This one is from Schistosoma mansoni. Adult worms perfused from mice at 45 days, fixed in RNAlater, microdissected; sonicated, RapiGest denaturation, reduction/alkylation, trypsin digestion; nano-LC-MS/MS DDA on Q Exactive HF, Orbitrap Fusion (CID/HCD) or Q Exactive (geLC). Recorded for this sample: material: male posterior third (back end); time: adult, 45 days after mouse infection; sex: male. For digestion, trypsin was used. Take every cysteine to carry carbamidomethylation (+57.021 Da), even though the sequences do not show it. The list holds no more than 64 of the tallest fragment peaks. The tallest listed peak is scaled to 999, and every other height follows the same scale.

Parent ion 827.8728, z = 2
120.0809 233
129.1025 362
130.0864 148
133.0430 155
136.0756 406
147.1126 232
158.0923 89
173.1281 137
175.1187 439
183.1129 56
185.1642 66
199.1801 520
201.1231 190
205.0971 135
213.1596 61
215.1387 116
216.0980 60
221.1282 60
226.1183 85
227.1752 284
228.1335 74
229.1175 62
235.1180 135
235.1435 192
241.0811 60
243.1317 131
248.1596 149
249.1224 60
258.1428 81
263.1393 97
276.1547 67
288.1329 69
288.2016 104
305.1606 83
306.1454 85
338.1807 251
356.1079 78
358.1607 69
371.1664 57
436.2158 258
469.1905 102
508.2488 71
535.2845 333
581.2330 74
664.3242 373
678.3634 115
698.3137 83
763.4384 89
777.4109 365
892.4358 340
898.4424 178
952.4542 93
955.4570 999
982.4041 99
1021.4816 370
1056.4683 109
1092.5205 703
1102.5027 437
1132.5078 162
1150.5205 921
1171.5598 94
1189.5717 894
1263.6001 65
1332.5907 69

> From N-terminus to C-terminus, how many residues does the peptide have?
A total of 15 residues.

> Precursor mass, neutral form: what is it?
1653.731 Da, i.e. (m/z − 1.00728) × 2.

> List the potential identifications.
FGTCPHGGYGLGFER
Certainty: 99%

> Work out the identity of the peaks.
175.1187 [y1]; 508.2488 [y4]; 678.3634 [y6]; 898.4424 [y8]; 955.4570 [y9]; 1092.5205 [y10]; 1189.5717 [y11]; 205.0971 [b2]; 306.1454 [b3]; 158.0923 [y1-NH3]; 1171.5598 [y11-H2O]; 1332.5907 [y12-NH3]; 288.1329 [b3-H2O]; 228.1335 [internal GLG]; 120.0809 [imm. F]; 133.0430 [imm. C(cam)]; 136.0756 [imm. Y]

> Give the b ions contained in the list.
b2 and b3.

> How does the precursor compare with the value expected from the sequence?
Calculation gives m/z 827.8752, hence an error of -2.9 ppm.

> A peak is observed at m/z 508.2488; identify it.
The peak at m/z 508.2488 is the ion y4, which here means the last 4 residues (GFER), charge 1+.

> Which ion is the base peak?
The ion at m/z 955.4570 is y9, corresponding to the last 9 residues (GGYGLGFER), charge 1+.